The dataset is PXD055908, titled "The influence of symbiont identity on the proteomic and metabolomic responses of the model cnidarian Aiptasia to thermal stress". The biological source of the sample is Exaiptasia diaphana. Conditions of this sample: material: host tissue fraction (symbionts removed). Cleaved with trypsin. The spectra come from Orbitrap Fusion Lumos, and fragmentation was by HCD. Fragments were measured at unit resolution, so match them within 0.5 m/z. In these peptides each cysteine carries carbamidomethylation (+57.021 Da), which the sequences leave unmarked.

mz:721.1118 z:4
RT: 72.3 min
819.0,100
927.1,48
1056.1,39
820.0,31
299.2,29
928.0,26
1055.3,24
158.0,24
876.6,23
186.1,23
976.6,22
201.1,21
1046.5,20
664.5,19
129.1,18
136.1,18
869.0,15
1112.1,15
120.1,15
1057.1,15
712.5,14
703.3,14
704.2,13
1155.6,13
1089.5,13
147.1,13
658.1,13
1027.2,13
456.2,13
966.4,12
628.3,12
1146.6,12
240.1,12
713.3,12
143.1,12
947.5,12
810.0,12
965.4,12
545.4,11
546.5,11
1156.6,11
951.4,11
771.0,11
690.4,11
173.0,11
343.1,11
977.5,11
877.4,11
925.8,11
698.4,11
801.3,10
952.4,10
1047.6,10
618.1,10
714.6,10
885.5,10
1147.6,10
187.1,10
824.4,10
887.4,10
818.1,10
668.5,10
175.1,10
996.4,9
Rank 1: NAILCSIGTVTDPNAHHDFVTSGVLDK, probability 99%
Chemical formula: C124H197N35O42S; Calculated mass: 2880.4076 Da; Error: +3.6 ppm; Bonds covered: 11 of 26; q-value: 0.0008; Residues whose order the peaks leave open: N1-A2, L4-C5, I7-G8, P13-D18, F19-D26
Annotated peaks:
- F immonium, 120.1
- y1-H2O, 129.1
- y1, 147.1
- b2, 186.1
- b3, 299.2
- y15^2, 819.0
- y16^2, 876.6
- y17^2, 927.1
- y9-H2O, 947.5
- y9, 965.4
- y18^2, 976.6
- y19^2, 1027.2
- y21^2, 1112.1
- y22^2, 1155.6